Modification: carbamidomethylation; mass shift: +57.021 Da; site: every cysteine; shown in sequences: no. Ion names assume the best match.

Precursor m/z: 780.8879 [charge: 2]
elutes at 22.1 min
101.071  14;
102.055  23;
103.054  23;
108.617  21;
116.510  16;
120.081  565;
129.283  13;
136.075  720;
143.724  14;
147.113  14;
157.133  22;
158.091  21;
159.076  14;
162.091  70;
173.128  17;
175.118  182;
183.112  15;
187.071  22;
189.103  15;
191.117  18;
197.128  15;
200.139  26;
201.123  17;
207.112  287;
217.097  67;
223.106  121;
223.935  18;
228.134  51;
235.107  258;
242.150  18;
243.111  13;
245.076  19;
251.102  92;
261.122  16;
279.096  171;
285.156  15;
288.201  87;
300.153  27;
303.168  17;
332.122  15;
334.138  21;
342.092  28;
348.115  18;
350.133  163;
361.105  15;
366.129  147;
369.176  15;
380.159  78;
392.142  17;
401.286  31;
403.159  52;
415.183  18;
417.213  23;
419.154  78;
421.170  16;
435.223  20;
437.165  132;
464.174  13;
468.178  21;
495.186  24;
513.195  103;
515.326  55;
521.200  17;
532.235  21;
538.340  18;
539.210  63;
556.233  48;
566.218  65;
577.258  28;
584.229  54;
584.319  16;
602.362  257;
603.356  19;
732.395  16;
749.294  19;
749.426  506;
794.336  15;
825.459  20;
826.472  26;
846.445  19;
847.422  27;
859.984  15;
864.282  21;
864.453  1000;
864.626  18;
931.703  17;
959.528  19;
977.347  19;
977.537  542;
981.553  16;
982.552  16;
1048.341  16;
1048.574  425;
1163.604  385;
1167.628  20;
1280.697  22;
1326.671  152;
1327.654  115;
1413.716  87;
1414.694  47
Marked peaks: 120.08 = immonium F, 136.08 = immonium Y, 158.09 = y1-NH3, 159.08 = int. DA-CO, 175.12 = y1, 187.07 = int. DA, 200.14 = int. NL-CO, 207.11 = a2, 217.10 = b2-H2O, 223.11 = int. SY-CO, 228.13 = int. NL, 235.11 = b2, 251.10 = int. SY, 279.10 = int. YD, 288.20 = y2, 300.15 = int. DAI, 348.12 = int. SYD-H2O, 350.13 = int. YDA, 366.13 = int. SYD, 380.16 = b3-H2O, 401.29 = y3, 415.18 = int. DAID, 437.17 = int. SYDA, 464.17 = int. DFSN, 495.19 = b4-H2O, 513.20 = b4, 515.33 = y4, 566.22 = b5-H2O, 584.23 = b5, 602.36 = y5, 732.40 = y6-NH3, 749.43 = y6, 794.34 = b7-H2O, 846.45 = y7-H2O, 847.42 = y7-NH3, 864.45 = y7, 959.53 = y8-H2O, 977.54 = y8, 1048.57 = y9, 1163.60 = y10, 1326.67 = y11
Suggested sequence: FSYDAIDFSNLLR (confidence 0.99)
Formula: C72H105N17O22 | Calculated mass: 1559.7620 Da | Matched intensity: 82% | Backbone bonds with an ion: 11 of 12 | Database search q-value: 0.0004 | Protein match: Gp138 (GP138C, O96070) | Protein positions: 326-338 | Taxon: Dictyostelium discoideum | Precursor neutral mass: 1559.761 Da | Stretches of unproven order: F1-S2

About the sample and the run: The study's record names Dictyostelium discoideum and Salmonella enterica subsp. enterica serovar Typhimurium str. 14028S. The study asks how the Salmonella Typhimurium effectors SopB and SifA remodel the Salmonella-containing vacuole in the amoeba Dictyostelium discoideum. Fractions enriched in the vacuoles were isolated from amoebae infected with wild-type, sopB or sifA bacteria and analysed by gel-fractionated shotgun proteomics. Sample conditions: fraction: gel slice 3. The protein sample was treated with trypsin for digestion. Acquisition details: instrument Q Exactive, fragmentation HCD.